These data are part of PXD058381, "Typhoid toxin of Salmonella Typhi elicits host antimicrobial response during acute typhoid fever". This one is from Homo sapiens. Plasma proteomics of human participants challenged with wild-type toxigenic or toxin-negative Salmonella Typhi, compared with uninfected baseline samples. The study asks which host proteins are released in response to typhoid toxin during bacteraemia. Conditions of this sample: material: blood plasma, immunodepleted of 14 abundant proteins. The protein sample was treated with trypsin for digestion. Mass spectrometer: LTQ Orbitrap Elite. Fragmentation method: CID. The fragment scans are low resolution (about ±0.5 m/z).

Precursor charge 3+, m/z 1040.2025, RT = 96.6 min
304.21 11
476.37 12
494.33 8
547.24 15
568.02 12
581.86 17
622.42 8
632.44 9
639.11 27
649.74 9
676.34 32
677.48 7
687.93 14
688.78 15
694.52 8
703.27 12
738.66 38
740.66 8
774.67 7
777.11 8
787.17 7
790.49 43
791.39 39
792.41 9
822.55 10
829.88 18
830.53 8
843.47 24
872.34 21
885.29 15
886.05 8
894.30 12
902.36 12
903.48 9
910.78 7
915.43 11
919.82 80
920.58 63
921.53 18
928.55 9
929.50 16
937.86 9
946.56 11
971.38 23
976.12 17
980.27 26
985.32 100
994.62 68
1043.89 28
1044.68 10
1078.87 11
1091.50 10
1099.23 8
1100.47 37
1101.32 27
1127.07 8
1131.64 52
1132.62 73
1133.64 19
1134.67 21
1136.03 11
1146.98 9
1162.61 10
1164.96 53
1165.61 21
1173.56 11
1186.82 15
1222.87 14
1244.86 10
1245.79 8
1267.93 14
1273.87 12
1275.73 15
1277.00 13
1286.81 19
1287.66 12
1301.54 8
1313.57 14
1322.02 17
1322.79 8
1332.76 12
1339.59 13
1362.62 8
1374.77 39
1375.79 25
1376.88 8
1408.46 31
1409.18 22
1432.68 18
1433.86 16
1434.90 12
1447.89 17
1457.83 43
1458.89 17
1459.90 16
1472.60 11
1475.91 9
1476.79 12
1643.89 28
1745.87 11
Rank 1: SILQMSLDHHIVTPLTSLVIEN(deam)EAGDER (low)
Measured neutral mass: 3117.586 Da
Matched peaks:
| m/z | ion |
|---|---|
| 304.21 | y2 |
| 476.37 | y4 |
| 547.24 | y5 |
| 581.86 | b10^2+ |
| 632.44 | a6 |
| 676.34 | y6 |
| 677.48 | y6 13C |
| 687.93 | b12^2+ |
| 738.66 | b13^2+ |
| 787.17 | b14^2+ |
| 791.39 | y7 |
| 792.41 | y7 13C |
| 822.55 | y15^2+ |
| 894.30 | b16^2+ |
| 928.55 | b17-H2O^2+ |
| 937.86 | b17^2+ |
| 985.32 | b18-H2O^2+ |
| 1043.89 | b19^2+ |
| 1100.47 | b20^2+ |
| 1132.62 | y10 |
| 1133.64 | y10 13C |
| 1134.67 | a10 |
| 1162.61 | b10 |
| 1164.96 | b21^2+ |
| 1173.56 | y21^2+ |
| 1273.87 | y23^2+ |
| 1275.73 | b11 |
| 1286.81 | b23^2+ |
| 1332.76 | y12 |
| 1374.77 | b12 |
| 1375.79 | b12 13C |
| 1408.46 | b26^2+ |
| 1457.83 | b13-H2O |
| 1458.89 | b13-H2O 13C |
| 1475.91 | b13 |
| 1643.89 | y15 |